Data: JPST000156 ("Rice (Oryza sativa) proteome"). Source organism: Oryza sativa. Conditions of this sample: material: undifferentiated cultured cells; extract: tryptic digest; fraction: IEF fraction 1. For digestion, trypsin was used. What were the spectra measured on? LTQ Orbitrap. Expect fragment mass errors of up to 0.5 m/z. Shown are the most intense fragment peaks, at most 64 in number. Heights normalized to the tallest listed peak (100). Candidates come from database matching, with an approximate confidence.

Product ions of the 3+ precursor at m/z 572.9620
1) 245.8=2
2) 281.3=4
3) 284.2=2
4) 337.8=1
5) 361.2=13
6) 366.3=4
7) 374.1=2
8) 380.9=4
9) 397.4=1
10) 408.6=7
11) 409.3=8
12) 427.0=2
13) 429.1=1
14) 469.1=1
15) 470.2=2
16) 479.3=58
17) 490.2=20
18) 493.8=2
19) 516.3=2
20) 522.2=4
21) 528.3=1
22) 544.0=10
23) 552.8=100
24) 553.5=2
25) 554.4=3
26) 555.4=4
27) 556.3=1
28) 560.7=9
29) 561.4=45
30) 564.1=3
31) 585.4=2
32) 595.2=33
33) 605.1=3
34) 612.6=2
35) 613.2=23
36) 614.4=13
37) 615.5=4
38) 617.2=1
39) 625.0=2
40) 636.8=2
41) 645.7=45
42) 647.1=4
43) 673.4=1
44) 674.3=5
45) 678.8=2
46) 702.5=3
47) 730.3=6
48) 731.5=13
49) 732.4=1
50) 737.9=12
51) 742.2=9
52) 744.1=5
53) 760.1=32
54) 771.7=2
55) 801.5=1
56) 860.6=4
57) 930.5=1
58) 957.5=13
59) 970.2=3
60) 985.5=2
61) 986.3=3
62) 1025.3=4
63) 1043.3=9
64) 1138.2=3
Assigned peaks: 361.2 = y2 +WR | 490.2 = y3 +E | 561.4 = y4 +A | 281.3 = y4++ | 674.3 = y5 +L | 731.5 = y6 +G | 366.3 = y6++ | 860.6 = y7 +E | 957.5 = y8 +P | 479.3 = y8++ | 552.8 = y9++ +F | 645.7 = y10++ +W | 702.5 = y11++ +L | 737.9 = y12++ +A | 613.2 = b5 | 760.1 = b6 +F | 986.3 = b8 +PE | 1043.3 = b9 +G | 522.2 = b9++ | 678.8 = b12++ +LAE | 544.0 = y9-H2O++ | 409.3 = b4-H2O | 595.2 = b5-H2O | 732.4 = y6 M+1
Shortlist:
* EIALWFPEGLAEWR [tentative]
* EIALWFPEGIAEWR [tentative]
Measured neutral mass: 1715.864 Da